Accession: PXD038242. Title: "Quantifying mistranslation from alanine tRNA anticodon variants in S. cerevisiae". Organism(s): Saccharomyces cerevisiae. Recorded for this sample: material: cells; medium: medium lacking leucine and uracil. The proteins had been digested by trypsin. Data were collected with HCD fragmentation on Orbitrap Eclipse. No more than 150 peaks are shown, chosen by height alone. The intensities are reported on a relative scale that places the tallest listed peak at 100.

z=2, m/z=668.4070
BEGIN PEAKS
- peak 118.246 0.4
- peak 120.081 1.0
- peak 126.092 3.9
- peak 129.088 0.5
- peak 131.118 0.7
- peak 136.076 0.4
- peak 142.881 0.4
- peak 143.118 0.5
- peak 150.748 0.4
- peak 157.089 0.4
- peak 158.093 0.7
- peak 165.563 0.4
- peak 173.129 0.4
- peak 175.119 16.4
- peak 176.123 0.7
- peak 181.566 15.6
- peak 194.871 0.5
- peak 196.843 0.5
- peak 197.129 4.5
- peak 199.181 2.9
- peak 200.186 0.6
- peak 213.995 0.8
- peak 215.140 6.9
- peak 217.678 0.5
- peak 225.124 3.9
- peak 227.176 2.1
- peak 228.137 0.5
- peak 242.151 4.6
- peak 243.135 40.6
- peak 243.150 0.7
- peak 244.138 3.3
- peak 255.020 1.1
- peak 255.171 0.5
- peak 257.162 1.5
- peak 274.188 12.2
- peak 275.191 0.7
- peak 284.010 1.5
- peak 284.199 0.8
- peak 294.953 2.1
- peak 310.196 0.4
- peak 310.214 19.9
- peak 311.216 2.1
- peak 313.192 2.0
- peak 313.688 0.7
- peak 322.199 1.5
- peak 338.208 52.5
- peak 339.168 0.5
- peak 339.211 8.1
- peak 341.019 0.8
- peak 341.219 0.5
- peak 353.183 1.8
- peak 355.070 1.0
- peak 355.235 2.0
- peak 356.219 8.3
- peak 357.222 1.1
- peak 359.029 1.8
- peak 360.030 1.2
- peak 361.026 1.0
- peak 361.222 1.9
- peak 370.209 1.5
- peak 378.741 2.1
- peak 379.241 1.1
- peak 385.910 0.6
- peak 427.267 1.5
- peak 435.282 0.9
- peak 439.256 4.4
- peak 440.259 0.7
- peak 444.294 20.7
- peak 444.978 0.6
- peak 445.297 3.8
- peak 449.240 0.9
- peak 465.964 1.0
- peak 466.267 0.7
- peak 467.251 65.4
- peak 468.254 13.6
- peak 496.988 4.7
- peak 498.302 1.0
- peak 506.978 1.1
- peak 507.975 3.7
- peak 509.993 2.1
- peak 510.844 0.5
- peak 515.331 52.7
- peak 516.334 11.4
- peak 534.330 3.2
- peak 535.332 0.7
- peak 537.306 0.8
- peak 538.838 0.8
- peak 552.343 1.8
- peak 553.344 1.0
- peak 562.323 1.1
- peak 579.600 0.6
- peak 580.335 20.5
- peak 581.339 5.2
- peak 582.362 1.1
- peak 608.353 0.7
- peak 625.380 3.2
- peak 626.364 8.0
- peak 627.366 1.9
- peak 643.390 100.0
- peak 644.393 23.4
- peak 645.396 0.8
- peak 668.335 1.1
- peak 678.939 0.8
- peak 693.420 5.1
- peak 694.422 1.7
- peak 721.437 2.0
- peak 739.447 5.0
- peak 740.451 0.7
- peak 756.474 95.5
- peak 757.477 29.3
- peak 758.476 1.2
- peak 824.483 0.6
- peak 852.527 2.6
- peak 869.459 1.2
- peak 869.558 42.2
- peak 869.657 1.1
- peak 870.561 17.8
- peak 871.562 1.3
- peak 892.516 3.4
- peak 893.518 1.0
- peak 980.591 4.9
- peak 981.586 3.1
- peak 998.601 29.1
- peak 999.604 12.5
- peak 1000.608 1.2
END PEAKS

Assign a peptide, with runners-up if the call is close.
[Gln->pyro-Glu]-QLIELLQAK[Acetyl]VR - secure, 99%

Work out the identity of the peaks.
175.119 y1, 274.188 y2, 444.294 y3, 515.331 y4, 643.390 y5, 322.199 y5++, 756.474 y6, 378.741 y6++, 869.558 y7, 435.282 y7++, 998.601 y8, 225.124 b2, 338.208 b3, 467.251 b4, 580.335 b5, 693.420 b6, 892.516 b8, 158.093 y1-NH3, 257.162 y2-NH3, 427.267 y3-NH3, 498.302 y4-NH3, 626.364 y5-NH3, 313.688 y5-NH3++, 739.447 y6-NH3, 852.527 y7-NH3, 980.591 y8-H2O, 449.240 b4-H2O, 562.323 b5-H2O, 197.129 a2, 310.214 a3, 439.256 a4, 552.343 a5, 199.181 int(LI-CO), 215.140 int(IE-CO), 227.176 int(LI), 242.151 int(LQ), 243.135 int(IE), 341.219 int(AK[Acetyl]V), 355.235 int(LLQ), 356.219 int(LIE), 370.209 int(QAK[Acetyl]), 126.092 K(ac)-NH3 immonium, 143.118 K(ac) immonium, 176.123 y1 13C, 200.186 int(LI-CO) 13C, 244.138 int(IE) 13C, 275.191 y2 13C, 311.216 a3 13C, 339.211 b3 13C, 357.222 int(LIE) 13C, 379.241 y6++ 13C, 440.259 a4 13C, 445.297 y3 13C, 468.254 b4 13C, 516.334 y4 13C, 553.344 a5 13C, 581.339 b5 13C, 627.366 y5-NH3 13C, 644.393 y5 13C, 645.396 y5 13C2, 694.422 b6 13C, 740.451 y6-NH3 13C, 757.477 y6 13C, 758.476 y6 13C2, 870.561 y7 13C, 871.562 y7 13C2, 893.518 b8 13C, 981.586 y8-H2O 13C, 999.604 y8 13C, 1000.608 y8 13C2

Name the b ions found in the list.
b2, b3, b4, b5, b6 and b8.

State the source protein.
V-type proton ATPase subunit H (VMA13, P41807), residues 397 to 407.

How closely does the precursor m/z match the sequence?
Expected m/z 668.4034; deviation +5.4 ppm.